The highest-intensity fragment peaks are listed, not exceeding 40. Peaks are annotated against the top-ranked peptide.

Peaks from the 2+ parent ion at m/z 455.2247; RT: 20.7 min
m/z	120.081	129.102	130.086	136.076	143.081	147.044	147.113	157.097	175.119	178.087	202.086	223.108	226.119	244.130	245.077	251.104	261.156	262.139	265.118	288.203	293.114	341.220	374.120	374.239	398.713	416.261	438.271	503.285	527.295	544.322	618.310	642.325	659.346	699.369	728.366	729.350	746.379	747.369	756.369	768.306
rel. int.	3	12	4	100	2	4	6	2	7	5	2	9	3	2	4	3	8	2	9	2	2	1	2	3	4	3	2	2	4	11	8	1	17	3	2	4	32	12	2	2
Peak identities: y1 175.119 | y2 288.203 | y3 416.261 | y4 544.322 | y5 659.346 | y6 746.379 | b2 251.104 | y4-NH3 527.295 | y5-NH3 642.325 | y6-H2O 728.366 | y6-NH3 729.350 | a2 223.108 | imm(Y) 136.076
Ranking:
- YSDQQLR [0.99]
Mods: none | Chemical formula: C38H60N12O14 | Monoisotopic mass: 908.4352 Da | Precursor mass error: -0.4 ppm | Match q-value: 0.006 | Measured neutral mass: 908.435 Da | Order not shown by the fragments: none

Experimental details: Recorded for this sample: organism: Undaria pinnatifida; medium: Provasoli enriched seawater; extract: acid-extracted histones, in-gel trypsin digest; method: Orbitrap Astral, data-dependent acquisition. The digesting enzyme was trypsin. The data were collected using HCD fragmentation.